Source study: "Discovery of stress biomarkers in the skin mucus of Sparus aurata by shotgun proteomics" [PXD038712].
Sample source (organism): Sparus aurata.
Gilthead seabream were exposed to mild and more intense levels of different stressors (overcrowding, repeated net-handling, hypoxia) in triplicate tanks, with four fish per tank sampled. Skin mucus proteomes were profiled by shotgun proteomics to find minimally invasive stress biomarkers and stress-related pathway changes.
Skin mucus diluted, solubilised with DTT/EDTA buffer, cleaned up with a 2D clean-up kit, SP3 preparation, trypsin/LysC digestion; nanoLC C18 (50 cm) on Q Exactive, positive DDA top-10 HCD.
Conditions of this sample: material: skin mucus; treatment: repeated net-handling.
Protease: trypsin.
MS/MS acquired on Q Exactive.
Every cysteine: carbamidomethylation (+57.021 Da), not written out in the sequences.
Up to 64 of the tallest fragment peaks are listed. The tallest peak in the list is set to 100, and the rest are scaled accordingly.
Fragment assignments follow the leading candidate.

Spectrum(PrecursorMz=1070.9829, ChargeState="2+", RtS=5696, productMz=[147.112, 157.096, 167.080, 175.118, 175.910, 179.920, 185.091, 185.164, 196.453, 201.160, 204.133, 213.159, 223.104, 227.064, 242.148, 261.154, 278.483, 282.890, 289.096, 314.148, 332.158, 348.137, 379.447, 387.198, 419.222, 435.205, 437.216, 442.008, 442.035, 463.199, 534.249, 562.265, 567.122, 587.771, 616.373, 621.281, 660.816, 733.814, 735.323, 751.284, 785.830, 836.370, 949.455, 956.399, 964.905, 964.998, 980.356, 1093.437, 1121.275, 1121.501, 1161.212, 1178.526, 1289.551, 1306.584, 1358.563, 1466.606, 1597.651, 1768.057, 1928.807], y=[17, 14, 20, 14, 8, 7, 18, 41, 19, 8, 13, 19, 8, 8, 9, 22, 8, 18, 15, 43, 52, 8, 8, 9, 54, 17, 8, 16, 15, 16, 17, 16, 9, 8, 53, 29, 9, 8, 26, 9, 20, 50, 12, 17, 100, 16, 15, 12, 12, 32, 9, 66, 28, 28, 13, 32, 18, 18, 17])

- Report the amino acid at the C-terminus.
  K, lysine.

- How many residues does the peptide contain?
  Residue count: 21.

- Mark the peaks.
  147.112 [y1 +K] | 204.133 [y2 +G] | 261.154 [y3 +G] | 419.222 [y5 +GT] | 534.249 [y6 +D] | 621.281 [y7 +S] | 735.323 [y8 +N] | 836.370 [y9 +T] | 949.455 [y10 +I] | 1121.501 [y12 +GD] | 1178.526 [y13 +G] | 1306.584 [y14 +Q] | 1466.606 [y15 +C] | 733.814 [y15^2] | 1597.651 [y16 +M] | 1928.807 [y19 +PSF] | 964.905 [y19^2] | 213.159 [b2 +VI] | 1289.551 [y14-17] | 956.399 [y19-17^2] | 185.164 [a2] | 157.096 [PS-28 internal] | 167.080 [PS-18 internal] | 185.091 [PS internal] | 289.096 [CQ internal] | 314.148 [PSF-18 internal] | 332.158 [PSF internal] | 463.199 [PSFM internal] | 751.284 [PSFMCQ internal]

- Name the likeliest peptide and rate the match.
  VIPSFMCQGGDITNSDGTGGK - confident, 99%

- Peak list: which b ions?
  b2.

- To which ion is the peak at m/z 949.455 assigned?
  mz=949.455; ion=y10; description=the last 10 residues (ITNSDGTGGK), charge 1+

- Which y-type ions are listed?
  y1, y2, y3, y5, y6, y7, y8, y9, y10, y12, y13, y14, y15, y16 and y19.

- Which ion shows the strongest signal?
  That's y19^2 at m/z 964.905, in other words the last 19 residues (PSFMCQGGDITNSDGTGGK), charge 2+.